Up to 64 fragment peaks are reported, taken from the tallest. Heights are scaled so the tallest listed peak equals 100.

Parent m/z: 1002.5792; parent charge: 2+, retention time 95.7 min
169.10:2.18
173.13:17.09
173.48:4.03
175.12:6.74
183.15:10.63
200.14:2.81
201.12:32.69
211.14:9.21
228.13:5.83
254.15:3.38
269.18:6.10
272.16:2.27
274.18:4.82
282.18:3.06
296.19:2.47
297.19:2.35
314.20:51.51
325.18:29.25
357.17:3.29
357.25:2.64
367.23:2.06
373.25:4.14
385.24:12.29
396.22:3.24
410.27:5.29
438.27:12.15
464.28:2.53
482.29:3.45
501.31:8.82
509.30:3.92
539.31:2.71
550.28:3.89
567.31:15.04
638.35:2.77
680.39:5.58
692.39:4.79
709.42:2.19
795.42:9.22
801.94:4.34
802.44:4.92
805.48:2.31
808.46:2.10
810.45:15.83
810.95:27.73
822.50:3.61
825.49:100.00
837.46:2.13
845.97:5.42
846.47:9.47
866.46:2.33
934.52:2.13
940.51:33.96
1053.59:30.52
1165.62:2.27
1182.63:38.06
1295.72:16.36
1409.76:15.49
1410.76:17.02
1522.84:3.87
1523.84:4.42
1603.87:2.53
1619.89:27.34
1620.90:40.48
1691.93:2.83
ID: SLLAPLNLEIDPNIQVVR
ID confidence: firm, 99%
Runners-up: n/a
Chemical formula: C90H154N24O27 | Calculated mass: 2003.1415 Da | Mass error: +1.2 ppm | Explained intensity: 92% | Bonds covered: 14 of 17 | Precursor neutral mass: 2003.144 Da
Peak annotations: 169.10 internal AP, 173.13 a2, 175.12 y1, 183.15 internal PL-CO, 200.14 internal LN-CO, 201.12 b2, 211.14 internal PL, 228.13 internal LN, 274.18 y2, 282.18 internal LAP, 296.19 b3-H2O, 314.20 b3, 325.18 internal PLN, 357.17 internal NLE, 357.25 a4, 367.23 b4-H2O, 373.25 y3, 385.24 b4, 396.22 internal APLN, 438.27 internal PLNL, 464.28 b5-H2O, 482.29 b5, 501.31 y4, 567.31 internal PLNLE, 680.39 internal PLNLEI, 692.39 b7-NH3, 709.42 b7, 801.94 y14-NH3^2+, 802.44 y14-NH3^2+ M+1, 805.48 b8-NH3, 808.46 y7-NH3, 810.45 y14^2+, 810.95 y14^2+ M+1, 822.50 b8, 825.49 y7, 837.46 y15-NH3^2+, 845.97 y15^2+, 846.47 y15^2+ M+1, 934.52 b9-NH3, 940.51 y8, 1053.59 y9, 1182.63 y10, 1295.72 y11, 1409.76 y12, 1410.76 y12 M+1, 1522.84 y13, 1523.84 y13 M+1, 1619.89 y14, 1620.90 y14 M+1

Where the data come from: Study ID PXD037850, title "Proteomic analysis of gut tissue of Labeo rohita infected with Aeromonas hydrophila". Sample origin: Labeo rohita. Conditions of this sample: material: intestine tissue; treatment: vehicle (PBS injection); time: 48 hours post infection. The digest was prepared with trypsin. Spectra were acquired by HCD fragmentation; the instrument was Orbitrap Fusion.